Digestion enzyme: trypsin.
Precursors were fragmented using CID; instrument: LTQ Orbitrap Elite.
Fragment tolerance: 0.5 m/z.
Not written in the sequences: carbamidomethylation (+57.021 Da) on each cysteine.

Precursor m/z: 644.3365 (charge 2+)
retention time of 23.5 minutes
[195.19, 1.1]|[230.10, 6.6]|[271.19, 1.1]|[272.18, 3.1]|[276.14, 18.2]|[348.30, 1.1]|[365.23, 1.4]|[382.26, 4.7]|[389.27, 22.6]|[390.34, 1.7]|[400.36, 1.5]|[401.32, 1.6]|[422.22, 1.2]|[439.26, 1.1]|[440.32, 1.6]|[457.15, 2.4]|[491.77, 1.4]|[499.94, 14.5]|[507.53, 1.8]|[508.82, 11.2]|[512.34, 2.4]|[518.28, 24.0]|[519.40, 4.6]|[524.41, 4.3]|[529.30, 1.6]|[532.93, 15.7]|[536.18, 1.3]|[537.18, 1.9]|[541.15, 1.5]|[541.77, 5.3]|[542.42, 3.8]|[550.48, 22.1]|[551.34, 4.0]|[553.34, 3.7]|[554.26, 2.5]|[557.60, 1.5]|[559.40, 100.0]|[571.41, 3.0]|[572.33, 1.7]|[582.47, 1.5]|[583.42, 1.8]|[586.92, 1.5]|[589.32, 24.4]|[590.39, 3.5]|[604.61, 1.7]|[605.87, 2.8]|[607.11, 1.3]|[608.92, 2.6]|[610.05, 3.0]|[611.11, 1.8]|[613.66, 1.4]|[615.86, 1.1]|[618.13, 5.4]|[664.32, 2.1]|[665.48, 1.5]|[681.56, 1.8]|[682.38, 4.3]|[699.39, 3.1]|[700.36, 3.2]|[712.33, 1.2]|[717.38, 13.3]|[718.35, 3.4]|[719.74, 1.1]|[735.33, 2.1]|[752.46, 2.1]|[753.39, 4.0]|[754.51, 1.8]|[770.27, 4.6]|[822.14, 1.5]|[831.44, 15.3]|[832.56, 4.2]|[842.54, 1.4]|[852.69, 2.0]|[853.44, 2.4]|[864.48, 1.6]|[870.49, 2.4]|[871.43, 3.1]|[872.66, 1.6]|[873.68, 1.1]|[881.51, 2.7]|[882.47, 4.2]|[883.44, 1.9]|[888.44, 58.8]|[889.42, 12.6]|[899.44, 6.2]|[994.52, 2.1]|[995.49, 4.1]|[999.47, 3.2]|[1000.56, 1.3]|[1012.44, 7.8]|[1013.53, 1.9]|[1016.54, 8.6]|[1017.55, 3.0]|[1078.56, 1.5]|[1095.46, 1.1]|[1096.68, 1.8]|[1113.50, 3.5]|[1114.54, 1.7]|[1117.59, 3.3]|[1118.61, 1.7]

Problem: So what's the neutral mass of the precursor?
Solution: 1286.658 Da = 2 × (m/z − 1.00728).

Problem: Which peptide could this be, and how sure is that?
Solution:
  GITQGNQAEITR	99%

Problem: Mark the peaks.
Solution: 272.18 b3, 276.14 y2, 382.26 b4-H2O, 389.27 y3, 390.34 y3 isotope, 457.15 b5, 499.94 y9-H2O++, 508.82 y9++, 518.28 y4, 519.40 y4 isotope, 550.48 y10-H2O++, 553.34 b6-H2O, 559.40 y10++, 589.32 y5, 590.39 y5 isotope, 682.38 b7-NH3, 700.36 y6-NH3, 717.38 y6, 718.35 y6 isotope, 752.46 b8-H2O, 753.39 b8-NH3, 754.51 b8-NH3 isotope, 770.27 b8, 831.44 y7, 832.56 y7 isotope, 870.49 y8-H2O, 881.51 b9-H2O, 882.47 b9-NH3, 883.44 b9-NH3 isotope, 888.44 y8, 889.42 y8 isotope, 899.44 b9, 994.52 b10-H2O, 995.49 b10-NH3, 999.47 y9-NH3, 1000.56 y9-NH3 isotope, 1012.44 b10, 1013.53 b10 isotope, 1016.54 y9, 1017.55 y9 isotope, 1113.50 b11, 1114.54 b11 isotope, 1117.59 y10, 1118.61 y10 isotope

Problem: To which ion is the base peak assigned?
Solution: m/z 559.40 is due to y10++, that is, the last 10 residues (TQGNQAEITR), charge 2+.

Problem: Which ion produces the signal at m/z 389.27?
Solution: The ion at m/z 389.27 is y3, corresponding to the last 3 residues (ITR), charge 1+.

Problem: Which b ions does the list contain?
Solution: b3, b5, b8, b9, b10 and b11.